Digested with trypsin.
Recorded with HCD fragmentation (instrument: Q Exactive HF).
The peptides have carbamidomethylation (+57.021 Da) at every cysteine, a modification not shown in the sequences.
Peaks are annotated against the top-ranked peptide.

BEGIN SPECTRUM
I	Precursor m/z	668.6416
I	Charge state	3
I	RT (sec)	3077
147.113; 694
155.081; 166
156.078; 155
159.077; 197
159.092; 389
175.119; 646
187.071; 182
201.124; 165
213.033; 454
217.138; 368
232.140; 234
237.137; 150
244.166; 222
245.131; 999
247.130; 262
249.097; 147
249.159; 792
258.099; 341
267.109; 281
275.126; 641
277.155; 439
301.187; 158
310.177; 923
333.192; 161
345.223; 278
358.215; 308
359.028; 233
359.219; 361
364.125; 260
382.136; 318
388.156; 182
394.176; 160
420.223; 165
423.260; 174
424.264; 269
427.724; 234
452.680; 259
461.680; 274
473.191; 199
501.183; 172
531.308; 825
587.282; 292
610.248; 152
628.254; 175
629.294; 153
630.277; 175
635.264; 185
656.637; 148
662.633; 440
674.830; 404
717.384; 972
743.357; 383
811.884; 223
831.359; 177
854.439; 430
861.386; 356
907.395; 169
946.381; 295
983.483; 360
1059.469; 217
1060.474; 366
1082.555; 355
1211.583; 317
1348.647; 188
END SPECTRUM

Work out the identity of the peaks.
mz,ion
159.092,W immonium
175.119,y_1
345.223,y_3
364.125,b_3-H2O
382.136,b_3
388.156,b_6-H2O²⁺
427.724,y_6²⁺
452.680,b_7-H2O²⁺
461.680,b_7²⁺
501.183,b_4-H2O
531.308,y_4
587.282,y_13³⁺
635.264,b_10-H2O²⁺
662.633,parent-H2O³⁺
674.830,y_10²⁺
717.384,y_5
743.357,y_11²⁺
811.884,y_12²⁺
854.439,y_6
983.483,y_7
1082.555,y_8
1211.583,y_9
1348.647,y_10

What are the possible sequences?
EDHHHHEVEHWWGIR, probability 0.99